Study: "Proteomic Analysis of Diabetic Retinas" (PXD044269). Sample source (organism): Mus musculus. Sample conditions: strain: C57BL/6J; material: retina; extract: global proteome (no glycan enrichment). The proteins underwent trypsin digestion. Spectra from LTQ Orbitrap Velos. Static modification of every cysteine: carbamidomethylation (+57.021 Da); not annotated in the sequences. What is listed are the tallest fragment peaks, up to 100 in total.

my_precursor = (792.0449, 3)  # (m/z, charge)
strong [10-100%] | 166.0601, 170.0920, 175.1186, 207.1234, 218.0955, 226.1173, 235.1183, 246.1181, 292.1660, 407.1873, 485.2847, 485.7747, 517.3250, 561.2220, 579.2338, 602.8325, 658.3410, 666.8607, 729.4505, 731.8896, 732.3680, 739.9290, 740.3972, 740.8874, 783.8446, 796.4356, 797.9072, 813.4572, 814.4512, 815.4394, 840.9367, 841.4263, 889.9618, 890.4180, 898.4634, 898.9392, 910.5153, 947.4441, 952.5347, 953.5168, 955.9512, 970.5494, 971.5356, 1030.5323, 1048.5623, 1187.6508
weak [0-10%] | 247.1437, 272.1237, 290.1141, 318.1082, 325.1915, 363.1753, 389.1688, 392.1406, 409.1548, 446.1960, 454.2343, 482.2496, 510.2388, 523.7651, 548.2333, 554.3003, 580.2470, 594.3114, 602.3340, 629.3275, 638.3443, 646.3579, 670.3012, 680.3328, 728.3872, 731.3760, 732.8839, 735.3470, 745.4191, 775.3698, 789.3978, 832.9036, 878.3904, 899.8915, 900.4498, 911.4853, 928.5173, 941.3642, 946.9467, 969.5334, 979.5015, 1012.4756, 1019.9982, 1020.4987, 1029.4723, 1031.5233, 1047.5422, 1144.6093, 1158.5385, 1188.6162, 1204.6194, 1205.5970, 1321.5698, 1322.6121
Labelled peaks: 175.1186 [y1], 207.1234 [int(PH-CO)], 226.1173 [int(PQ)], 235.1183 [int(PH)], 292.1660 [int(YK)], 318.1082 [b3-H2O], 363.1753 [int(HPQ)], 446.1960 [b4-H2O], 485.7747 [y8^2], 517.3250 [y4], 554.3003 [y9^2], 561.2220 [b5-H2O], 579.2338 [b5], 594.3114 [y10-NH3^2], 602.8325 [y10^2], 629.3275 [y5-NH3], 638.3443 [y11^2], 646.3579 [y5], 658.3410 [y12-NH3^2], 666.8607 [y12^2], 731.3760 [y13-H2O^2], 731.8896 [y13-NH3^2], 740.3972 [y13^2], 745.4191 [y6], 789.3978 [y14-NH3^2], 797.9072 [y14^2], 832.9036 [y15-NH3^2], 841.4263 [y15^2], 946.9467 [y17-H2O^2], 947.4441 [y17-NH3^2], 952.5347 [y8-H2O], 953.5168 [y8-NH3], 955.9512 [y17^2], 970.5494 [y8], 1019.9982 [y18^2], 1020.4987 [y18^2 13C], 1187.6508 [y10-NH3]
Putative peptide: GDYKDNSDFGAPHPQVQ(deam)SVRR (prob. 90%); else GDYKDNSDFGAPHPQ(deam)VQSVRR (prob. 5%)
Molecular formula: C101H152N32O35
Share of listed intensity explained: 54%
Backbone bonds with an ion: 15 of 20
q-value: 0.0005
Protein match: Beta-crystallin B2 (Crybb2, P62696)
Species: Mus musculus
Precursor neutral mass: 2373.113 Da